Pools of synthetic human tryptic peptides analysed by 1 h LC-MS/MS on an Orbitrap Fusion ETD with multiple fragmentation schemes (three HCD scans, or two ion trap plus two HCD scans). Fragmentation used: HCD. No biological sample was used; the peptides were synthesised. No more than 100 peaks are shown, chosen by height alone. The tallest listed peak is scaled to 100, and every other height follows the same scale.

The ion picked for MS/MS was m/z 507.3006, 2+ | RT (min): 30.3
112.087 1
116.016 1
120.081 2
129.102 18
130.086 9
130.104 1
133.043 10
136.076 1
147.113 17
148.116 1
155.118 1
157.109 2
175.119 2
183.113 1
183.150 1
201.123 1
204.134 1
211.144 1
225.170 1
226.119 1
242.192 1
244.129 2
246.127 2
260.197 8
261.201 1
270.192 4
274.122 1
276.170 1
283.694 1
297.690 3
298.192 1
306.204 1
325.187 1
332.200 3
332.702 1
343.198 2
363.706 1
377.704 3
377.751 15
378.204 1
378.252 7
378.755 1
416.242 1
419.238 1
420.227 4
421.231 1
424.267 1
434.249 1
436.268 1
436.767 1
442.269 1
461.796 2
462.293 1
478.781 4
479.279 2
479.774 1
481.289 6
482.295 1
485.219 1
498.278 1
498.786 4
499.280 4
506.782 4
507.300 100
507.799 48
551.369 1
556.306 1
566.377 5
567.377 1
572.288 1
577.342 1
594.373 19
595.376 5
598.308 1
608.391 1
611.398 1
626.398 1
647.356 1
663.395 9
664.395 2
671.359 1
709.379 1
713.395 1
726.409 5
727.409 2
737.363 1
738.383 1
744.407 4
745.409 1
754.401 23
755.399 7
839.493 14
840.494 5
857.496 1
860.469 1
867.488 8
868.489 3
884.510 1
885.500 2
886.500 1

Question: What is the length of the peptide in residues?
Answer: Residues: 9.

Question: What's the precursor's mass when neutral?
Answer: Neutral mass: 1012.587 Da; formula: (m/z − 1.00728) × 2.

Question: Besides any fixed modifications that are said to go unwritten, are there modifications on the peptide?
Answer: Yes, list carbamidomethylation on C7.

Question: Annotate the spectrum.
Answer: y1 = 147.113 | y2 = 260.197 | y3 = 420.227 | y6 = 647.356 | y7 = 744.407 | y8 = 857.496 | b2 = 270.192 | b4 = 424.267 | b5 = 481.289 | b6 = 594.373 | b6++ = 297.690 | b7 = 754.401 | b7++ = 377.704 | b8 = 867.488 | b8++ = 434.249 | y1-H2O = 129.102 | y1-NH3 = 130.086 | b6-NH3 = 577.342 | a6 = 566.377 | a7 = 726.409 | a8 = 839.493 | prec-NH3++ = 498.786 | prec++ = 507.300 | internal LP-CO = 183.150 | internal LP = 211.144 | internal LC[Carbamidomethyl]-CO = 246.127 | internal LC[Carbamidomethyl] = 274.122 | internal LPGG = 325.187 | internal PGGLC[Carbamidomethyl] = 485.219 | immonium R-NH3 = 112.087 | immonium C(cam) = 133.043 | y1-H2O M+1 = 130.104 | y1 M+1 = 148.116 | y2 M+1 = 261.201 | b6++ M+1 = 298.192 | b7++ M+1 = 378.204 | y3 M+1 = 421.231 | b5 M+1 = 482.295 | prec++ M+1 = 507.799 | a6 M+1 = 567.377 | b6 M+1 = 595.376 | a7 M+1 = 727.409 | y7 M+1 = 745.409 | b7 M+1 = 755.399 | a8 M+1 = 840.494 | b8 M+1 = 868.489

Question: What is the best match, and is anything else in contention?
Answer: RLPGGLC[Carbamidomethyl]IK (firm, 99%)

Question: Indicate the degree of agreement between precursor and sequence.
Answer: From the calculated m/z, 507.2999, an error of +1.5 ppm follows.

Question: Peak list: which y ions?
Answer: y1, y2, y3, y6, y7 and y8.

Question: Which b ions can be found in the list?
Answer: b2, b4, b5, b6, b7 and b8.

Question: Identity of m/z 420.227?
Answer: You are looking at y3 at m/z 420.227, which corresponds to the last 3 residues (CIK), charge 1+.